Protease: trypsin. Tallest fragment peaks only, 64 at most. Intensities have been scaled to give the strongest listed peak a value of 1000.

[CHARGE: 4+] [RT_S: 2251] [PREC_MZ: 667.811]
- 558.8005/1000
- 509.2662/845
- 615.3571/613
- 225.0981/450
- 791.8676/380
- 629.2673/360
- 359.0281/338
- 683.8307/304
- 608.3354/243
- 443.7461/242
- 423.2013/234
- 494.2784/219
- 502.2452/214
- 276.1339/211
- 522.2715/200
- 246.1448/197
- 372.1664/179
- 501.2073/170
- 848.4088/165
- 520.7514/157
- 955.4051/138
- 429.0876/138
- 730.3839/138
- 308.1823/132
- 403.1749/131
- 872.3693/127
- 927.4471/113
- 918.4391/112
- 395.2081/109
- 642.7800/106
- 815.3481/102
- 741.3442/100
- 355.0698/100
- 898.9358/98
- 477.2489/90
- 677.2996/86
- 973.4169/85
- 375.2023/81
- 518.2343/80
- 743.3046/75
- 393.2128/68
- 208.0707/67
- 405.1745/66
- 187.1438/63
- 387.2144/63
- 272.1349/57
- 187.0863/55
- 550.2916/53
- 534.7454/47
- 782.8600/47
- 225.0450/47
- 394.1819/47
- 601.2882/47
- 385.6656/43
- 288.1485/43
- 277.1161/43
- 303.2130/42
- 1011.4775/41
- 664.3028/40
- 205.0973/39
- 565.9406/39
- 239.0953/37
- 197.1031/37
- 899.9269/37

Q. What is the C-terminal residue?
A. Arginine, R.

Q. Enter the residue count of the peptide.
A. 22 amino acid residues.

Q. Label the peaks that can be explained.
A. y(2) +KR = 303.2130, y(5) +PNT = 615.3571, y(5)^2+ = 308.1823, y(6) +D = 730.3839, y(7)^2+ +R = 443.7461, y(8)^2+ +M = 509.2662, y(9)^2+ +V = 558.8005, y(10)^2+ +V = 608.3354, y(11)^2+ +C[Trioxidation] = 683.8307, y(12)^2+ +D = 741.3442, y(13)^2+ +T = 791.8676, y(14)^2+ +L = 848.4088, y(14)^3+ = 565.9406, y(15)^2+ +T = 898.9358, y(16)^2+ +G = 927.4471, b(2) +SH = 225.0981, b(3) +F = 372.1664, b(4) +E = 501.2073, b(5) +Q = 629.2673, b(6) +W = 815.3481, b(7) +G = 872.3693, b(8) +T = 973.4169, y(9)-NH3^2+ = 550.2916, y(13)-H2O^2+ = 782.8600, y(16)-H2O^2+ = 918.4391, y(17)-H2O^2+ = 1011.4775, b(8)-H2O = 955.4051, b(9)-H2O^2+ = 534.7454, b(11)-H2O^2+ = 642.7800, a(2) = 197.1031, int RD = 272.1349, int FE = 277.1161, int MR = 288.1485, int VMR = 387.2144, int MRD = 403.1749, int FEQ = 405.1745, int VMRD = 502.2452

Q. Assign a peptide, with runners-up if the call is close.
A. SHFEQWGTLTDC[Trioxidation]VVMRDPNTKR (90%)

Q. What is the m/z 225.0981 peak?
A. The signal at m/z 225.0981 corresponds to b(2), namely the first 2 residues (SH), charge 1+.

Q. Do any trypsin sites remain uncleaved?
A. 2 missed, following R16 and K21.

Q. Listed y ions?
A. y2, y5, y6, y7, y8, y9, y10, y11, y12, y13, y14, y15 and y16.